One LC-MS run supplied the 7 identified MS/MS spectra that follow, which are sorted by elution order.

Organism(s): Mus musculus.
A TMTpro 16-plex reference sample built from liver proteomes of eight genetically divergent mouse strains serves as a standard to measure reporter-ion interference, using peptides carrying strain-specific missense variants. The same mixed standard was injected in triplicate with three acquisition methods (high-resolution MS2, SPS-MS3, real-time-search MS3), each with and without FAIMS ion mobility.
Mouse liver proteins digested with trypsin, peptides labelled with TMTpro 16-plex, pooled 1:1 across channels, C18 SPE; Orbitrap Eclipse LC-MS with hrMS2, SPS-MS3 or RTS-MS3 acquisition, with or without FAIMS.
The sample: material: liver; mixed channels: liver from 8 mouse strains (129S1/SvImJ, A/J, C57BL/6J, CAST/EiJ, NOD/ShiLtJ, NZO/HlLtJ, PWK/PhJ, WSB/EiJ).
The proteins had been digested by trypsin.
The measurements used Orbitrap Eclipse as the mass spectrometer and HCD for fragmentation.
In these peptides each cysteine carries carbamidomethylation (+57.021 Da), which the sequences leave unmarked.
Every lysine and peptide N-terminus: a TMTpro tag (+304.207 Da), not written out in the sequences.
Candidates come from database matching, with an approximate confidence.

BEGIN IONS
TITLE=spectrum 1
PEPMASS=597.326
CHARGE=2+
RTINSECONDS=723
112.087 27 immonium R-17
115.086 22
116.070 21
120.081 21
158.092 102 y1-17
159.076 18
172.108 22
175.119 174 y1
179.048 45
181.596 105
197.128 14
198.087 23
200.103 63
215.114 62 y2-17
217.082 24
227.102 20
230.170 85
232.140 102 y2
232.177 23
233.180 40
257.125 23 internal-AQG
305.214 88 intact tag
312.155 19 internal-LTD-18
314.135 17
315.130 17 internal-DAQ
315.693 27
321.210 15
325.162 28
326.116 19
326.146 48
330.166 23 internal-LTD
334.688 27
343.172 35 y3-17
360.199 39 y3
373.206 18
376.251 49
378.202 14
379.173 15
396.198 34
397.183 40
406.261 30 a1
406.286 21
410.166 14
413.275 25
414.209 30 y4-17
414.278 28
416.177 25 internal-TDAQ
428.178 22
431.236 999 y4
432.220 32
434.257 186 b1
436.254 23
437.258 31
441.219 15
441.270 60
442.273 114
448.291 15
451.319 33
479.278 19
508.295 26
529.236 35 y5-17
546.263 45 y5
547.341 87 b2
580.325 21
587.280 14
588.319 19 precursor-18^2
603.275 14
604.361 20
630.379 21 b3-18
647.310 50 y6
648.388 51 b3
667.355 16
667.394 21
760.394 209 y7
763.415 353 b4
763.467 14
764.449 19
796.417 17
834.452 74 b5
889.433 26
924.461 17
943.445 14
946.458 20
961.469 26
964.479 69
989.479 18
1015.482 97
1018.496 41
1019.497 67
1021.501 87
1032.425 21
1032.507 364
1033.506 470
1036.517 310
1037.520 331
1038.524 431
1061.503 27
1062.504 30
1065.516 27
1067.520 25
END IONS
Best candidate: ELTDAQGR
Probability: 99%
Alternatives: -
Modifications: only the fixed ones
Bonds covered: 7 of 7
Protein match: Enoyl-CoA hydratase domain-containing protein 3, mitochondrial (Echdc3, Q9D7J9)

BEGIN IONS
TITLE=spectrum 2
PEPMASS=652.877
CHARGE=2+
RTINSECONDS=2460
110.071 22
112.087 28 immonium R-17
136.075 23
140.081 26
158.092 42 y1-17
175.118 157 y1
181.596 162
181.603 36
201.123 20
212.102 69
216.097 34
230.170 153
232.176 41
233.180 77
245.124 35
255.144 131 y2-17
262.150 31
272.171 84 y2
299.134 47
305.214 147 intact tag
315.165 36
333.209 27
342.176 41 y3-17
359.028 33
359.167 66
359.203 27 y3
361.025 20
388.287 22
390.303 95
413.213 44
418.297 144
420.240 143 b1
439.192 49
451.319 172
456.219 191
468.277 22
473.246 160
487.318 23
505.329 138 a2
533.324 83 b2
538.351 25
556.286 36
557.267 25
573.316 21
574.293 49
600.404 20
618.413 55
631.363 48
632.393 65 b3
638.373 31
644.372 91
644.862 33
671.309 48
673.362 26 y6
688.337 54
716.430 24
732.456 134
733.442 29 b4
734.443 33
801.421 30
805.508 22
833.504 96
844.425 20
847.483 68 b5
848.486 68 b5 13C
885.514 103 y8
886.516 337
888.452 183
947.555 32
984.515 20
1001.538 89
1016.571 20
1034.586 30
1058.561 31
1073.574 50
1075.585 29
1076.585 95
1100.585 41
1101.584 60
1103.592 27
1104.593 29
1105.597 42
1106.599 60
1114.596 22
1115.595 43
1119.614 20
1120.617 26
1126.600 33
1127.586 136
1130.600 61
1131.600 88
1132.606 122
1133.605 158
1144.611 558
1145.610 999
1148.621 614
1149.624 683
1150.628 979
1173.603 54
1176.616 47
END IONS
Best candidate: DIVTNVSPR
Probability: 90%
Alternatives: -
Modifications: only the fixed ones
Bonds covered: 8 of 8
Protein match: Dihydropyrimidine dehydrogenase [NADP(+)] (Dpyd, Q8CHR6)
Apparently also in the isolation window: LSINTPNSR (2+), giving 262.150 [y2] | 473.246 [y4] | 574.293 [y5] | 618.413 [b3] | 688.337 [y6] | 732.456 [b4] | 801.421 [y7] | 833.504 [b5] | 888.452 [y8]

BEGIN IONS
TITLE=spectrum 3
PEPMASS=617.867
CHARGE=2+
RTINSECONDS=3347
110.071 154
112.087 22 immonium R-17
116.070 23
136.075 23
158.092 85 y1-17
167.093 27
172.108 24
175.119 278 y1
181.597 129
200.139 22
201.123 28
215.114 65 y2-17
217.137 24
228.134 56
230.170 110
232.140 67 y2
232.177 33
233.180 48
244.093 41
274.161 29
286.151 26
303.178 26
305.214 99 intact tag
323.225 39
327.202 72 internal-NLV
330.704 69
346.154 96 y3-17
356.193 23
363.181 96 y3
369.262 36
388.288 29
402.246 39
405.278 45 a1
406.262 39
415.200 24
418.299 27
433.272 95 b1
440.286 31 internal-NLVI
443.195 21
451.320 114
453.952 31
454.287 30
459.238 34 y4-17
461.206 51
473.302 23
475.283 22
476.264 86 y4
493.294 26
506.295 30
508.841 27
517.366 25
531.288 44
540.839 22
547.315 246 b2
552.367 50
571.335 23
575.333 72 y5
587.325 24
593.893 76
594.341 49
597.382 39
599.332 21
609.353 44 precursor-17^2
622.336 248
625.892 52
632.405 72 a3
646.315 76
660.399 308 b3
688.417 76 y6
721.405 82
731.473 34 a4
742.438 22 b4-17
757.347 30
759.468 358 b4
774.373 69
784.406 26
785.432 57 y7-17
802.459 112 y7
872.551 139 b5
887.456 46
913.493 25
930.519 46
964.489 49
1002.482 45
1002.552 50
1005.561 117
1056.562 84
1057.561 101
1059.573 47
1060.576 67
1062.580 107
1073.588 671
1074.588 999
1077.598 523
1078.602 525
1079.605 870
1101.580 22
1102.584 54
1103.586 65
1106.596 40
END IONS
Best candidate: QNLVIMGR
Probability: 99%
Alternatives: -
Modifications: only the fixed ones
Bonds covered: 7 of 7
Protein match: Dihydrofolate reductase (Dhfr, P00375)

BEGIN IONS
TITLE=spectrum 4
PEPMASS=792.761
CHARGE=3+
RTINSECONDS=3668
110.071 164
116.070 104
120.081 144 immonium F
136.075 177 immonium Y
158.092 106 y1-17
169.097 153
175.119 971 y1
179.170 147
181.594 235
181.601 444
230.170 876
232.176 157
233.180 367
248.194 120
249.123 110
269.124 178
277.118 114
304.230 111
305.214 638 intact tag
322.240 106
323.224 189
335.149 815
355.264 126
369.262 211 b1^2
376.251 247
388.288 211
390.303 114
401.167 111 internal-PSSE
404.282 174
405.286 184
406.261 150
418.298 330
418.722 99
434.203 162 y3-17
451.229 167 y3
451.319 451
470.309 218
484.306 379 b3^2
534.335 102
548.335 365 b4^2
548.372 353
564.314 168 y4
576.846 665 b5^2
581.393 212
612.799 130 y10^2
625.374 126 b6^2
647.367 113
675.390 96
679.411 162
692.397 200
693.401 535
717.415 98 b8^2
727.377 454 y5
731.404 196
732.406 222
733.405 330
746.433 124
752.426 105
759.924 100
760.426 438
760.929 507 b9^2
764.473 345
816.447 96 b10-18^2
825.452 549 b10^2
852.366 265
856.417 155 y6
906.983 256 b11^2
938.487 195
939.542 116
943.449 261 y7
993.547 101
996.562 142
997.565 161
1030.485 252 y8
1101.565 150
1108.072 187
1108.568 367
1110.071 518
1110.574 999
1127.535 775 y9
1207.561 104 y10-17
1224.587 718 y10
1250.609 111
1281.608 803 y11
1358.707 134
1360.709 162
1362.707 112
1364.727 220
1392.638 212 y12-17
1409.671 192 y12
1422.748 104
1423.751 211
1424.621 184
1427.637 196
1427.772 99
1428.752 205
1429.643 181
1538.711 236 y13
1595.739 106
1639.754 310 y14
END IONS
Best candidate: KTEQGPPSSEYIFER
Probability: 99%
Alternatives: -
Modifications: only the fixed ones
Bonds covered: 13 of 14
Protein match: Ornithine aminotransferase, mitochondrial (Oat, P29758)

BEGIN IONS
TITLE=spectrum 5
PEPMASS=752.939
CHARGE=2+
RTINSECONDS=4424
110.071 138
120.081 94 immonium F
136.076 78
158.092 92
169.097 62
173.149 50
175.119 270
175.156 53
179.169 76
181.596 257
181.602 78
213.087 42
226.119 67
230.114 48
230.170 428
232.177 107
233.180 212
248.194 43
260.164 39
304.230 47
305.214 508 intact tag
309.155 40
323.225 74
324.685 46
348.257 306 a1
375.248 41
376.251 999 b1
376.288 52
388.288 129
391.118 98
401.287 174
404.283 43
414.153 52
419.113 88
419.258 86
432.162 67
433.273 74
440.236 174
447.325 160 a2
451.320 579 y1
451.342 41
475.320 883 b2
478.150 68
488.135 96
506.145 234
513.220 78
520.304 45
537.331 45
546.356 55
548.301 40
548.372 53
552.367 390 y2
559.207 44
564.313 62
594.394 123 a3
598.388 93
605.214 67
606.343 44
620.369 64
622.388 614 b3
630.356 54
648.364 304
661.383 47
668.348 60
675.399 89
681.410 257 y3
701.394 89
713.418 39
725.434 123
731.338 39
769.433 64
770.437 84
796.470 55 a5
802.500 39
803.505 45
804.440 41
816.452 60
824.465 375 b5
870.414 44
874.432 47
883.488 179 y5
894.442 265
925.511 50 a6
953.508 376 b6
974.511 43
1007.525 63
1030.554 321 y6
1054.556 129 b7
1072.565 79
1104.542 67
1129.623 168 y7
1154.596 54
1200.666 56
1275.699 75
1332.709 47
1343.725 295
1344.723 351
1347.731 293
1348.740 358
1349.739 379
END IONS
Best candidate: AVFMAETK
Probability: 99%
Alternatives: -
Modifications: only the fixed ones
Bonds covered: 6 of 7
Protein match: Argininosuccinate lyase (Asl, Q91YI0)

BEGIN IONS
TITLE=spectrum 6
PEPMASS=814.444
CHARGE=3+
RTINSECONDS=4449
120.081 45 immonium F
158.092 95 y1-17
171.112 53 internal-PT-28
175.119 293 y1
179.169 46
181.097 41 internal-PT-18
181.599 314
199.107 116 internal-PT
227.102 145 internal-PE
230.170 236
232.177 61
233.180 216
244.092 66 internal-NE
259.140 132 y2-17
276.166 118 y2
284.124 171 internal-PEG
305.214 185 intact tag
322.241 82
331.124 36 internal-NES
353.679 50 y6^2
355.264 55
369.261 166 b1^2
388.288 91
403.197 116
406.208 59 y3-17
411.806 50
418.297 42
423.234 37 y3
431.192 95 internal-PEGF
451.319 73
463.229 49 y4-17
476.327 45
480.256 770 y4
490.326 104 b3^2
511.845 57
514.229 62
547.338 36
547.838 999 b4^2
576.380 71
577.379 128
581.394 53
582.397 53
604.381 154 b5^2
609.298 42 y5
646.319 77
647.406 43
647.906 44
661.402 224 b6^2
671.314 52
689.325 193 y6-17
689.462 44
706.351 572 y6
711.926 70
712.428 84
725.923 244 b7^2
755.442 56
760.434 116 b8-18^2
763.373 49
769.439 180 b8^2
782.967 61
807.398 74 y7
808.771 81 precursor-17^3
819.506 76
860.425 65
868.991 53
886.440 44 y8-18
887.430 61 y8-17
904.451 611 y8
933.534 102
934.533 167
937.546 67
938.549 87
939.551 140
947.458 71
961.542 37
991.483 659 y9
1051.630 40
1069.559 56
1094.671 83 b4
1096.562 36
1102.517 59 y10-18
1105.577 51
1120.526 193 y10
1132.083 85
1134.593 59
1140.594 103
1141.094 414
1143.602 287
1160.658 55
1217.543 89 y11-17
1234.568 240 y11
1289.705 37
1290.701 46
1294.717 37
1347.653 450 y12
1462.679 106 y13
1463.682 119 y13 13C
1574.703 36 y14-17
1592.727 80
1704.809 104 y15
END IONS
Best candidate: KLEDINESPTPEGFTR
Probability: 99%
Alternatives: -
Modifications: only the fixed ones
Bonds covered: 14 of 15
Protein match: Cytochrome P450 2A12 (Cyp2a12, P56593)

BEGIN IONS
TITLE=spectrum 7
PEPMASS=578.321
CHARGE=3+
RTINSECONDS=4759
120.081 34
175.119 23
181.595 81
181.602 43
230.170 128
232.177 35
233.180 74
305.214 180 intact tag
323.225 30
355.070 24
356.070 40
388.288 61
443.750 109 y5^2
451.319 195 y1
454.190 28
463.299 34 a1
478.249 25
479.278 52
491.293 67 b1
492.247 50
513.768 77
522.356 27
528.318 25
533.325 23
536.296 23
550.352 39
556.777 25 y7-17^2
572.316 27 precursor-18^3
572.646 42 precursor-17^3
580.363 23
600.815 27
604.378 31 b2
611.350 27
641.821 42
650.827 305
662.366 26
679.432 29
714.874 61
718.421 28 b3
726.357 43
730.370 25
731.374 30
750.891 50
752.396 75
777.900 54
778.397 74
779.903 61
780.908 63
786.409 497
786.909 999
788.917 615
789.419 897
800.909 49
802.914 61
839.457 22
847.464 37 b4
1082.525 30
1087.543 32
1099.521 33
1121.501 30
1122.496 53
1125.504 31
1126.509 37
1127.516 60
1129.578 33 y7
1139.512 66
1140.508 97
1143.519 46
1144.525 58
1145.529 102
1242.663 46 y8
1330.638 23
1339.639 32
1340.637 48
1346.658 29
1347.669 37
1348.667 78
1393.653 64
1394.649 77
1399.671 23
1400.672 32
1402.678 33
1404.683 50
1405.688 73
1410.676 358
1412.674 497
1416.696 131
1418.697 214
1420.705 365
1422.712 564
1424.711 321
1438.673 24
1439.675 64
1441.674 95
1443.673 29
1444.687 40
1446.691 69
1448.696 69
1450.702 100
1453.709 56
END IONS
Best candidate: WLNENYTGK
Probability: 90%
Alternatives: -
Modifications: only the fixed ones
Bonds covered: 5 of 8
Protein match: Hormonally up-regulated neu tumor-associated kinase (Hunk, O88866)